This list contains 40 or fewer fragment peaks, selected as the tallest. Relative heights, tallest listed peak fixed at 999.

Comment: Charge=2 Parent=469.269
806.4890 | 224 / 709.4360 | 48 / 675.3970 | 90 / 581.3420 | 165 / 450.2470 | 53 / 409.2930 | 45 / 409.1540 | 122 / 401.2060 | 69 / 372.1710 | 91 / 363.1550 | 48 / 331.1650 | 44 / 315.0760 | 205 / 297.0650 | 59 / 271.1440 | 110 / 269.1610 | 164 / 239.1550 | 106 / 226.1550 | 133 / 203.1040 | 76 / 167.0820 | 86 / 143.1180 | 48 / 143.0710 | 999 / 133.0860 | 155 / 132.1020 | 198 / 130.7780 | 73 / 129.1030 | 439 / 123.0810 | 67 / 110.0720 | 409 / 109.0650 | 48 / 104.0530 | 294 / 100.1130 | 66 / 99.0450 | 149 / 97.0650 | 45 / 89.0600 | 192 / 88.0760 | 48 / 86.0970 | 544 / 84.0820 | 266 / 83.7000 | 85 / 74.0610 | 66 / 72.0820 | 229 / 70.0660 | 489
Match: MPKGAALHL [0.99]
PTMs: none | Matched intensity: 41% | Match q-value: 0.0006 | Organism: Homo sapiens | Residues the ladder does not order: G4-L7
Peak labels: 132.1020 y1+, 269.1610 y2+, 581.3420 y6+, 709.4360 y7+, 806.4890 y8+, 70.0660 Imm-P, 84.0820 Imm-K-NH3, 86.0970 Imm-L/I, 104.0530 Imm-M, 110.0720 Imm-H

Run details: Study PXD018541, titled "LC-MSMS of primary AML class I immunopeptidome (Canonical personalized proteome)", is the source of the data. This sample is of Homo sapiens origin. The sample: material: leukemic blasts; clinical group: acute myeloid leukemia; extract: MHC class I peptides. These peptides were analyzed without prior protease digestion. Acquired on Q Exactive HF.